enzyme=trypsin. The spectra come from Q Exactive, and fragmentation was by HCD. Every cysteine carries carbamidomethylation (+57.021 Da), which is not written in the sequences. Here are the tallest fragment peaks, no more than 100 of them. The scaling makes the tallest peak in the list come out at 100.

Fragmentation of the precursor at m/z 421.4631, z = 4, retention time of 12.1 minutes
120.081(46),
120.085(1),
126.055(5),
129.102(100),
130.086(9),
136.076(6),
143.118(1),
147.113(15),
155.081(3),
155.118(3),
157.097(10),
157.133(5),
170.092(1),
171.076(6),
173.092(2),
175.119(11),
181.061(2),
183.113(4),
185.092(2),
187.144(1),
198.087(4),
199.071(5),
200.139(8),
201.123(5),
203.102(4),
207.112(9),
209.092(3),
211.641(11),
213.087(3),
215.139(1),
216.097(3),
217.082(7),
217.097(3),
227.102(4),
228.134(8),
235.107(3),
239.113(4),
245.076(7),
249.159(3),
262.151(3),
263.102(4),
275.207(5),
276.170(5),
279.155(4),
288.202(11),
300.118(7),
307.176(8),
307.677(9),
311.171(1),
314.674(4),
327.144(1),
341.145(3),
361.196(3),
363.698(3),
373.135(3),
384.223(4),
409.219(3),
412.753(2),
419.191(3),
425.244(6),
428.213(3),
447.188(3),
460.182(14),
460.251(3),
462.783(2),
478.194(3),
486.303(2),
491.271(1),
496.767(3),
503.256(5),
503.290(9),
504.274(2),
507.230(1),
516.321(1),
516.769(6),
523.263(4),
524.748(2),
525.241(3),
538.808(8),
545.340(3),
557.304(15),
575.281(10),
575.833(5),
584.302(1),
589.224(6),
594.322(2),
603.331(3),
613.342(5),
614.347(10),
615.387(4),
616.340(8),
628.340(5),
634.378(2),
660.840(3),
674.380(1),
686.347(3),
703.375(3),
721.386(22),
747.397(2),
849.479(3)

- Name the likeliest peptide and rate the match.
  QSFDEAGVKPSDFKK (prob. 0.99)

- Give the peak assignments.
  y1-H2O: 129.10
imm(F): 120.08
y6: 721.39
y1: 147.11
b4-H2O: 460.18
y3++: 211.64
int PSDFK: 575.28
y1-NH3: 130.09
y9++: 503.29
y10++: 538.81
int AGV: 228.13
int PSD: 300.12
b5-H2O: 589.22
y7++: 425.24
b2-NH3: 199.07
y2: 275.21
b2-H2O: 198.09
b4: 478.19
int KPSD: 428.21
y6-H2O: 703.38
b2: 216.10
int PSDF: 447.19
y12++: 660.84
y7: 849.48
int DEAG: 373.14
y6++: 361.20
y11++: 603.33
y11-H2O++: 594.32